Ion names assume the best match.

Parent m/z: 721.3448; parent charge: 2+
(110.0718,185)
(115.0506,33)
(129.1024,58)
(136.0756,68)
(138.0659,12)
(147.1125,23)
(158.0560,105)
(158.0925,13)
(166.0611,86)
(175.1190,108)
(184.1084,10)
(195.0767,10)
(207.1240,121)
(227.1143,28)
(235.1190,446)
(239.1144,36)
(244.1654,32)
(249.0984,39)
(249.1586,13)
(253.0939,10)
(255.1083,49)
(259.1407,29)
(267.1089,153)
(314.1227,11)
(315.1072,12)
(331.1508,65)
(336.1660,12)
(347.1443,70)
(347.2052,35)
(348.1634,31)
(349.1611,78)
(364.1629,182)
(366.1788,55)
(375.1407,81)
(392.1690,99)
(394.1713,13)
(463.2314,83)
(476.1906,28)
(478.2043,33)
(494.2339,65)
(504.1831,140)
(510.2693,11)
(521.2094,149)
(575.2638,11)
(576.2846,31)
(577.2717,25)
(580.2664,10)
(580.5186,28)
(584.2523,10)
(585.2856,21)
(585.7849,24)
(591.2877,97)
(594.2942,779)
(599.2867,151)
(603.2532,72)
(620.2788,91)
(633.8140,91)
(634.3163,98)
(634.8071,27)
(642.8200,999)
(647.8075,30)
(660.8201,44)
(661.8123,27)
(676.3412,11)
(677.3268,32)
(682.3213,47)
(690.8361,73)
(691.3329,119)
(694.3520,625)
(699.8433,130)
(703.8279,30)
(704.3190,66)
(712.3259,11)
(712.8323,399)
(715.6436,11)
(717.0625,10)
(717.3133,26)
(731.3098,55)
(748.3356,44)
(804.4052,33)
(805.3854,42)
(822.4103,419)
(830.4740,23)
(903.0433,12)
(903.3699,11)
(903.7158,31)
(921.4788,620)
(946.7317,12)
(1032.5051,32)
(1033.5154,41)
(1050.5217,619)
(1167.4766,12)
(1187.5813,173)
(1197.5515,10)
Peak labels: 175.1190 [y1] | 347.2052 [y3] | 510.2693 [y4] | 694.3520 [y6] | 822.4103 [y7] | 921.4788 [y8] | 1050.5217 [y9] | 1187.5813 [y10] | 594.2942 [y10^2] | 642.8200 [y11^2] | 158.0560 [b1] | 255.1083 [b2] | 392.1690 [b3] | 521.2094 [b4] | 620.2788 [b5] | 748.3356 [b6] | 158.0925 [y1-NH3] | 259.1407 [y2-NH3] | 676.3412 [y6-H2O] | 677.3268 [y6-NH3] | 804.4052 [y7-H2O] | 805.3854 [y7-NH3] | 1032.5051 [y9-H2O] | 585.2856 [y10-H2O^2] | 585.7849 [y10-NH3^2] | 633.8140 [y11-H2O^2] | 375.1407 [b3-NH3] | 504.1831 [b4-NH3] | 603.2532 [b5-NH3] | 731.3098 [b6-NH3] | 227.1143 [a2] | 712.8323 [prec-NH3^2] | 207.1240 [int. PH-CO] | 235.1190 [int. PH] | 239.1144 [int. HE-CO] | 249.0984 [int. HE-H2O] | 267.1089 [int. HE] | 364.1629 [int. PHE] | 366.1788 [int. HEV] | 463.2314 [int. PHEV] | 494.2339 [int. HEVQ] | 591.2877 [int. PHEVQ] | 110.0718 [imm H] | 136.0756 [imm Y] | 634.3163 [y11-H2O^2 13C] | 1033.5154 [y9-H2O 13C]
ID: [Carbamyl]-NPHEVQPSYATR [very strong, 99%]
Modifications: carbamylation on the N-terminus | Calculated mass: 1440.6746 Da | Share of listed intensity explained: 82% | Bond coverage: 9 of 11 | Taxon: Homo sapiens | Neutral mass: 1440.675 Da

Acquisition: Species sampled: Homo sapiens. Experimental condition: strain: HEK293T; medium: DMEM with 10% fetal calf serum and 2 mM glutamine; method: Q Exactive, HCD, label-free. Protease used: trypsin. Which fragmentation method? HCD.